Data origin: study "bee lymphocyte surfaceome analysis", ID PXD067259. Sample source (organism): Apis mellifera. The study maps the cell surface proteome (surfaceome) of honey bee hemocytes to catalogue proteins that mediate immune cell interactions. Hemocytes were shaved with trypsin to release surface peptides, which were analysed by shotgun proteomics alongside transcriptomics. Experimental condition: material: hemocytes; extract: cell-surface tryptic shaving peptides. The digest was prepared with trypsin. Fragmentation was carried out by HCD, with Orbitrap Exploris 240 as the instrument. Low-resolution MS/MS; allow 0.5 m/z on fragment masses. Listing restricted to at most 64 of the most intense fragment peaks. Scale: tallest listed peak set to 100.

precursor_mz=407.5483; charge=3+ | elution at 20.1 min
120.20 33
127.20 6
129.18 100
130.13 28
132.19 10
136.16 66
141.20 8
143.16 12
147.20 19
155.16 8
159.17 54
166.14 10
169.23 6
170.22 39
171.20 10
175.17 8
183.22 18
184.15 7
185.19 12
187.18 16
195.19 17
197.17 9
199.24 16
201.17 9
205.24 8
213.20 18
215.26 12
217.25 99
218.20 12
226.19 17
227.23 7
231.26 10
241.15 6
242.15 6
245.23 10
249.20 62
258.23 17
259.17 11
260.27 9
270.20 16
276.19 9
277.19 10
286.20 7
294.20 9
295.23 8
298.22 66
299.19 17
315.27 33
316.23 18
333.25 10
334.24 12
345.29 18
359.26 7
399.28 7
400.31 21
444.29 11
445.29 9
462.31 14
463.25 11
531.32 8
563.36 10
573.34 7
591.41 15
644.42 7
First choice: KFGEEVWKPT 99%
Elemental formula: C58H85N13O16; Monoisotopic mass: 1219.6237 Da; Bond coverage: 7 of 9; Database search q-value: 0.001; Protein match: Calreticulin (409165, A0A7M7GLV6); Position in protein: 340-349; Organism: Apis mellifera
Annotation: y2 = 217.25, immonium W = 159.17, b3-H2O or y5²⁺ = 315.27, y3 = 345.29, b2-H2O = 258.23, y2-H2O = 199.24, b5 = 591.41, b4 = 462.31, b4-H2O = 444.29, b3 = 333.25, b2 = 276.19, y4 = 531.32, b5-H2O = 573.34